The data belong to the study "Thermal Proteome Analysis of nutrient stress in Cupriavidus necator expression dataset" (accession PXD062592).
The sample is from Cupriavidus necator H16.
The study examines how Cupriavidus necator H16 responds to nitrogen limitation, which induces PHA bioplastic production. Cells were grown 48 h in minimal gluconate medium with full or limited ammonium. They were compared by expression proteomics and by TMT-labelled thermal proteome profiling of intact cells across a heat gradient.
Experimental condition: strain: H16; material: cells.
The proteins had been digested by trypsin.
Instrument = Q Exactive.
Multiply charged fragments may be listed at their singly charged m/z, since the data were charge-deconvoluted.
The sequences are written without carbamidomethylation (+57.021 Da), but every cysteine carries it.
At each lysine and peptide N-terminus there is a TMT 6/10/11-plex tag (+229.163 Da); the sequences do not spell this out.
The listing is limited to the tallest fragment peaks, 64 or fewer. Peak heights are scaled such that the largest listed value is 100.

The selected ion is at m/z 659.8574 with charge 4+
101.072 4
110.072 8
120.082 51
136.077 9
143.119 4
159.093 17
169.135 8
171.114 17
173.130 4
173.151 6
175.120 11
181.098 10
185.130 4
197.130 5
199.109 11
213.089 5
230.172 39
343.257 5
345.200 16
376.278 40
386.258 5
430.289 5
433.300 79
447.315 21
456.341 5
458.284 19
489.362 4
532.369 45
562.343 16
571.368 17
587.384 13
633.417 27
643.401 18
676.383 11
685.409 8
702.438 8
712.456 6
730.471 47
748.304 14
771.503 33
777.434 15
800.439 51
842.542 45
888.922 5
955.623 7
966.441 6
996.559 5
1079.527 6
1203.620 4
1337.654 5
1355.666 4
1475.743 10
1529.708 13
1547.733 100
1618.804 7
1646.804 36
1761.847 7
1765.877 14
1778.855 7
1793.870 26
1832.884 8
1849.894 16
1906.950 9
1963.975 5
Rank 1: DLINDPVWNNDVFLPTVGK with a sodium ion in place of a proton (+21.982 Da); the site is not settled
Estimated probability: 0.90
Protein's organism: Cupriavidus necator
Fragment assignments:
120.082	imm(F)
159.093	imm(W)
169.135	int PV-CO
171.114	int PT-CO
181.098	int PT-H2O
197.130	int PV
199.109	int PT
213.089	int DP
230.172	tag ion
345.200	b1
376.278	y1
430.289	a2
433.300	y2
458.284	b2
532.369	y3
571.368	b3
633.417	y4
685.409	b4
712.456	y5-H2O
730.471	y5
748.304	int PVWNND[Cation:Na]
800.439	b5
996.559	b7
1529.708	b11-H2O
1547.733	b11
1618.804	a12
1646.804	b12
1765.877	a13
1793.870	b13
1906.950	b14